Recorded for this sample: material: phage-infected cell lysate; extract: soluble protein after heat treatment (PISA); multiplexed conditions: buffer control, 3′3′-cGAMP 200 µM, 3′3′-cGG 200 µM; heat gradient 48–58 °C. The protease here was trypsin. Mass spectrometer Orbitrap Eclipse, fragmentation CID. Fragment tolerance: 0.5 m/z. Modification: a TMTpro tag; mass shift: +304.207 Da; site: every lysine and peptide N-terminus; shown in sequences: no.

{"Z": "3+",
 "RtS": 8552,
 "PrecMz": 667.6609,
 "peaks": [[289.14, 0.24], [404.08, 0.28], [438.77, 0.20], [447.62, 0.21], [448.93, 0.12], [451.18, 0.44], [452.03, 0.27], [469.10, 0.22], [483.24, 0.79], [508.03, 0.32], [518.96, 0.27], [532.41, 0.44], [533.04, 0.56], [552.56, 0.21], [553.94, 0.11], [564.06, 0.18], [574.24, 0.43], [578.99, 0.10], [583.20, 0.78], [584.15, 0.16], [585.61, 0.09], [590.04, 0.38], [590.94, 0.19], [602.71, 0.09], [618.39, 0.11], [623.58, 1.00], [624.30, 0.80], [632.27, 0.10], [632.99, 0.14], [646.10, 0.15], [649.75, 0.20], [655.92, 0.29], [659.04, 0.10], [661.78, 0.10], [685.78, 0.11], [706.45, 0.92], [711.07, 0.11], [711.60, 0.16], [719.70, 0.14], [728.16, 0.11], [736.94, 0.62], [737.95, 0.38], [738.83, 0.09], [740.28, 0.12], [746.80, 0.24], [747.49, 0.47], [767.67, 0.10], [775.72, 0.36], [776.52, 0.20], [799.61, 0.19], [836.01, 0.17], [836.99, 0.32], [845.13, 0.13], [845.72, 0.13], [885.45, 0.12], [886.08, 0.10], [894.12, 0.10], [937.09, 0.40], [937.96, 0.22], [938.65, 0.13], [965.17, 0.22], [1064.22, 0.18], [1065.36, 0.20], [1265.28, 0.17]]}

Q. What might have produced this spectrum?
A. FPDTEAVTVM[Oxidation]WDGGR
Estimated probability: 0.99

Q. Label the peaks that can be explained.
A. y3 (289.14), y4 (404.08), y8^2+ (469.10), b6^2+ (483.24), y9^2+ (518.96), b7^2+ (533.04), y10^2+ (553.94), b8-H2O^2+ (574.24), b8^2+ (583.20), y5 (590.04), y5 isotope (590.94), b9-H2O^2+ (623.58), b9^2+ (632.99), b3-H2O (646.10), precursor-H2O^3+ (661.78), b10^2+ (706.45), y6 (736.94), y6 isotope (737.95), y14^2+ (775.72), b11^2+ (799.61), y7 (836.01), b13^2+ (885.45), b5 (894.12), y8 (937.09), y8 isotope (937.96), b6 (965.17), b7 (1064.22)